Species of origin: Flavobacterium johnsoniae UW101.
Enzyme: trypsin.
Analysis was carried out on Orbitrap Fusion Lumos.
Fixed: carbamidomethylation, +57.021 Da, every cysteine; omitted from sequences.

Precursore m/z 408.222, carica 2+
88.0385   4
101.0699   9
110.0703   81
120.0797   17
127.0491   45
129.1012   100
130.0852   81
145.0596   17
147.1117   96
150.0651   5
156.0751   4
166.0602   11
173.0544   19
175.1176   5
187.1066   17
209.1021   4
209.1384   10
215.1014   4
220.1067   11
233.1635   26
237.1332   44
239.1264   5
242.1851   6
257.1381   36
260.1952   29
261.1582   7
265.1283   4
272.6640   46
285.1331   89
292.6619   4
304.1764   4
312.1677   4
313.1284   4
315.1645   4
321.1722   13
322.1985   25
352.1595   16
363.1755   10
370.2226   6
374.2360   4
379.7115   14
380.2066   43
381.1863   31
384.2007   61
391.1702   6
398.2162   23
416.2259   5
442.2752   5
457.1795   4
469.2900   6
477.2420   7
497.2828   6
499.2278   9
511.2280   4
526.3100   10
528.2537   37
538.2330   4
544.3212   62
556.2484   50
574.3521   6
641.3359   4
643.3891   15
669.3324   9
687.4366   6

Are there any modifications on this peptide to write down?
Modifications to report: none.

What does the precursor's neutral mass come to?
814.429 Da, calculated as (m/z − 1.00728) × 2.

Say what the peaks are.
147.1117: y1 +K
260.1952: y2 +I
544.3212: y4 +HF
272.6640: y4^2
643.3891: y5 +V
322.1985: y5^2
379.7115: y6^2 +D
173.0544: b2 +GD
556.2484: b5 +VHF
669.3324: b6 +I
129.1012: y1-H2O
130.0852: y1-NH3
242.1851: y2-H2O
526.3100: y4-H2O
391.1702: b4-H2O
538.2330: b5-H2O
145.0596: a2
528.2537: a5
641.3359: a6
187.1066: internal DV-CO
209.1384: internal VH-CO
215.1014: internal DV
233.1635: internal FI-CO
237.1332: internal VH
257.1381: internal HF-CO
261.1582: internal FI
285.1331: internal HF
352.1595: internal DVH
384.2007: internal VHF
398.2162: internal HFI
497.2828: internal VHFI
499.2278: internal DVHF
88.0385: immonium D
110.0703: immonium H
120.0797: immonium F

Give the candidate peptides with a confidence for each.
#1 GDVHFIK	90%